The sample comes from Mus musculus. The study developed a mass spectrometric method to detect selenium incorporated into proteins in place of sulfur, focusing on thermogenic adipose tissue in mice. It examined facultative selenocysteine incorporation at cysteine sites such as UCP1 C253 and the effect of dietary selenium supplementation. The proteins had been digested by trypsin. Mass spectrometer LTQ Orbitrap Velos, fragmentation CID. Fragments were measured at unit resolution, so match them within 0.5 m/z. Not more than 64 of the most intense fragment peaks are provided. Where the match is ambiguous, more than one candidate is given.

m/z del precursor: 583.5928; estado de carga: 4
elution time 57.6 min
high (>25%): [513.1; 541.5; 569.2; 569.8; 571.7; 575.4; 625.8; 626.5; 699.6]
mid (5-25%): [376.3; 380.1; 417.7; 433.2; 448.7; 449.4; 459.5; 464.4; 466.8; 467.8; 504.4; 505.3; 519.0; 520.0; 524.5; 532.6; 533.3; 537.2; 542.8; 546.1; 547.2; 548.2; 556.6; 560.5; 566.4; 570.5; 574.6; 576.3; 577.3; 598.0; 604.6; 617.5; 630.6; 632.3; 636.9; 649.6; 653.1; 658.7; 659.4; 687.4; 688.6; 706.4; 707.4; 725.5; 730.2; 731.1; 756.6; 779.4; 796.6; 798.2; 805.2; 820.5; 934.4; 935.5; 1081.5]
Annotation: 376.3 [y1], 513.1 [y6++], 569.2 [y7++], 625.8 [y8++], 417.7 [y8+++], 699.6 [y9++], 466.8 [y9+++], 756.6 [y10++], 542.8 [y11+++], 464.4 [b2], 577.3 [b3], 706.4 [b4], 820.5 [b5], 1081.5 [b7], 541.5 [b7++], 598.0 [b8++], 380.1 [y7+++ or y4++], 934.4 [b6 or y13++], 707.4 [b4 isotope]
Proposed peptides:
1. (tmt)-FSLENNFLLQHNIRK(tmt) (confident)
PTMs: a TMT 6/10/11-plex tag on the N-terminus and a TMT 6/10/11-plex tag on K15
Error: +6.7 ppm
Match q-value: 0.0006
Organism: Mus musculus